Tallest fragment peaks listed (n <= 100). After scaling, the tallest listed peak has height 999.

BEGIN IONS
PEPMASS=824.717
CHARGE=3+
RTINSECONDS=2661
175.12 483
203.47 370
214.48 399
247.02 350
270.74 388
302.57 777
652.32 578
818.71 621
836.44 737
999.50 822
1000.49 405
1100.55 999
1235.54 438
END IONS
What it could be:
  VDENGRYTGENHTYALC(cam)GFIR (fairly high)
Modifications: carbamidomethylation on C17; Share of listed intensity explained: 63%; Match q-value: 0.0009; Protein's organism: Aspergillus brasiliensis; Neutral mass: 2471.129 Da; Residues the ladder does not order: V1-N11, A15-L16, C17-I20
What each peak is:
y1	175.12
y5	652.32
prec-H2O 3+	818.71
y7	836.44
y8	999.50
y9	1100.55
b11	1235.54

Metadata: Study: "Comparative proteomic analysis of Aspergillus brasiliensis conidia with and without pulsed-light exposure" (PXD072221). Biological source: Aspergillus brasiliensis CBS 101740. Conditions of this sample: strain: CBS 101740; material: conidia; treatment: pulsed light; dose: 1.24 J/cm2. Enzyme used for proteolysis: trypsin. Data were collected on Q Exactive HF.